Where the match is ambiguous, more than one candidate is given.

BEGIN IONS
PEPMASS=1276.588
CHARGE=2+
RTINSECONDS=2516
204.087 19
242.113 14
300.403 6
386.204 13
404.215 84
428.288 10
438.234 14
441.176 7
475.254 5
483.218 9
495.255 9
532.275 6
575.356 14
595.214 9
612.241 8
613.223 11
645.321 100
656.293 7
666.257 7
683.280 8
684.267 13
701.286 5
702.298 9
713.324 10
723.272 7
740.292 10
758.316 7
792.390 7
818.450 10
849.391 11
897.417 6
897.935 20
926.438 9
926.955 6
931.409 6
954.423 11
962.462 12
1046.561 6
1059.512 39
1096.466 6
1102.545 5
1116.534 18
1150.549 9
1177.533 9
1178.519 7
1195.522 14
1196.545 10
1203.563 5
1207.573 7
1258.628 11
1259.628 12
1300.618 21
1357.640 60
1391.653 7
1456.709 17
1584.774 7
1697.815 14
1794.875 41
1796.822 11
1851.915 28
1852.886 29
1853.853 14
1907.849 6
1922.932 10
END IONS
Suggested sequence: GNDGASGAAGPP[Oxidation]GAVGPSGP[Oxidation]P[Oxidation]GFP[Oxidation]GAP[Oxidation]GAK - low
Precursor neutral mass: 2551.161 Da
Assignments:
  1059.512 y_11
  1116.534 y_12
  1203.563 y_13
  1300.618 y_14
  1357.640 y_15
  1456.709 y_16
  1584.774 y_18
  1697.815 y_19
  1794.875 y_20
  897.935 y_20++
  1851.915 y_21
  926.438 y_21++
  1922.932 y_22
  701.286 b_9
  758.316 b_10
  1096.466 b_14
  1195.522 b_15
  612.241 b_8-H2O
  613.223 b_8-NH3
  683.280 b_9-H2O
  684.267 b_9-NH3
  740.292 b_10-H2O
  1177.533 b_15-H2O
  1178.519 b_15-NH3
  242.113 internal P[Oxidation]GA
  438.234 internal PP[Oxidation]GAV
  483.218 internal P[Oxidation]GAP[Oxidation]GA
  495.255 internal PP[Oxidation]GAVG

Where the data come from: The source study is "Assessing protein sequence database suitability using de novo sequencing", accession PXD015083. Experimental condition: organism: Leucoraja erinacea (little skate); material: ampullae of Lorenzini hydrogel; extract: tryptic digest, MCX solid phase extraction. Proteolysis was carried out with trypsin. Dissociation method: HCD.